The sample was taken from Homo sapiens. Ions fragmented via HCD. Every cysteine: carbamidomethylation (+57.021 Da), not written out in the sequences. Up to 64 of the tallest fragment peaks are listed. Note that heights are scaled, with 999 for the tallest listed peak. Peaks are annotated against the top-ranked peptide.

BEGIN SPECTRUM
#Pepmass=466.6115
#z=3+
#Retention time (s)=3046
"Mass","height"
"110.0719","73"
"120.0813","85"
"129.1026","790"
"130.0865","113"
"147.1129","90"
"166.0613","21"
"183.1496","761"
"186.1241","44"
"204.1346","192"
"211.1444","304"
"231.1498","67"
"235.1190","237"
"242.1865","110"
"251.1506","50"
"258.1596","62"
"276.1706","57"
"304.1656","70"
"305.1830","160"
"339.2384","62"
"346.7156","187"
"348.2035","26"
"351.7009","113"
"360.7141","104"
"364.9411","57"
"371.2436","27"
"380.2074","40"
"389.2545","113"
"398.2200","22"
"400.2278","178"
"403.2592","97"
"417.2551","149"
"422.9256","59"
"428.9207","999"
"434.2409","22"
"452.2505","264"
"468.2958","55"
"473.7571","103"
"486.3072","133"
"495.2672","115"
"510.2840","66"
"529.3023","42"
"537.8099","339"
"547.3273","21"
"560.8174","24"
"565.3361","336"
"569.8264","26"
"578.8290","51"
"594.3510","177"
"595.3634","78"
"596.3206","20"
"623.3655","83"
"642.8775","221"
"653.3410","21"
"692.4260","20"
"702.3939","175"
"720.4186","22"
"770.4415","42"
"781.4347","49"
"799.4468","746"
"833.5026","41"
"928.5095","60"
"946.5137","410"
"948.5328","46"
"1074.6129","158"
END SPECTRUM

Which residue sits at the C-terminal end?
Lysine (K)

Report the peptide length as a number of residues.
Number of residues: 12.

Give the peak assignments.
y1 147.1129; y2 204.1346; y3 305.1830; y4 452.2505; y5 565.3361; y6 702.3939; y6^2 351.7009; y7 799.4468; y7^2 400.2278; y8 946.5137; y8^2 473.7571; y9 1074.6129; y9^2 537.8099; y10^2 594.3510; y11^2 642.8775; y11^3 428.9207; b2 211.1444; b7 833.5026; b7^2 417.2551; b9^2 547.3273; y1-18 129.1026; y1-17 130.0865; y2-18 186.1241; y4-18 434.2409; y7-18 781.4347; y8-18 928.5095; a2 183.1496; int(PH) 235.1190; int(IK) 242.1865; int(HL) 251.1506; int(KF) 276.1706; int(PIK) 339.2384; int(PHL) 348.2035; int(IKF) 389.2545; int(HLF) 398.2200; int(PIKF) 486.3072; int(KFPH) 510.2840; int(PHLFT) 596.3206; int(PHLFTG) 653.3410; int(PIKFPH) 720.4186; H immonium 110.0719; F immonium 120.0813

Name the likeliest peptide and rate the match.
LPIKFPHLFTGK [very likely, 90%]